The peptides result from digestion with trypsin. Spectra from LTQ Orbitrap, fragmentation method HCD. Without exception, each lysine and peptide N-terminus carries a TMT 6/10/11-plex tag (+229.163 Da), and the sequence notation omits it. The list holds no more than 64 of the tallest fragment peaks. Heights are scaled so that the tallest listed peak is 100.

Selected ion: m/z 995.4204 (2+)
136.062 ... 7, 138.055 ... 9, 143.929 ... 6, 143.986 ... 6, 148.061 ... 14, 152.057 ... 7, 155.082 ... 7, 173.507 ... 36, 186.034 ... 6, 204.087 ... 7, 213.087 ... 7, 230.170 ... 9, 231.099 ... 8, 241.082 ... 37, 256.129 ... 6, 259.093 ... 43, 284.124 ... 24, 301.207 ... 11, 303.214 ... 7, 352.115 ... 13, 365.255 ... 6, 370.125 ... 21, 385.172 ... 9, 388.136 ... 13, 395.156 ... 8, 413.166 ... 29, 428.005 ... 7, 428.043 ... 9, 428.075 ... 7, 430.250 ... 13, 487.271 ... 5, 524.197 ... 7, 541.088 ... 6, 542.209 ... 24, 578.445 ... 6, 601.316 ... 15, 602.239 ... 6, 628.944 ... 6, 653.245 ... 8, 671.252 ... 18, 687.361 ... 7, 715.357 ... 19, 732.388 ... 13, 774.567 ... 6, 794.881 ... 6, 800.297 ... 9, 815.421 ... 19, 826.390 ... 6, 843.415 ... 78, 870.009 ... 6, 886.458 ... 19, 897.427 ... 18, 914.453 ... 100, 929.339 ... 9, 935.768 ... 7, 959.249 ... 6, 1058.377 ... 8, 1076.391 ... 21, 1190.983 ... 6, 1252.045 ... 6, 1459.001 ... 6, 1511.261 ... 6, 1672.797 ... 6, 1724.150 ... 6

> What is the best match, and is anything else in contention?
AEGNNQAPGEEEEEEE - confident

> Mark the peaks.
148.061 is y1 | 155.082 is int(PG) | 230.170 is intact tag | 259.093 is y2-H2O | 284.124 is int(PGE) | 301.207 is b1 | 388.136 is y3-H2O | 413.166 is int(PGEE) | 430.250 is b2 | 487.271 is b3 | 542.209 is int(PGEEE) | 601.316 is b4 | 671.252 is int(PGEEEE) | 687.361 is a5 | 715.357 is b5 | 815.421 is a6 | 826.390 is b6-NH3 | 843.415 is b6 | 886.458 is a7 | 897.427 is b7-NH3 | 914.453 is b7 | 1058.377 is y9-H2O | 1076.391 is y9

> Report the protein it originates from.
Chromogranin-A (CHGA, P10645), residues 163 to 178.

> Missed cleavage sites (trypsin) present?
Zero.

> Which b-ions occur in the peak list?
b1, b2, b3, b4, b5, b6 and b7.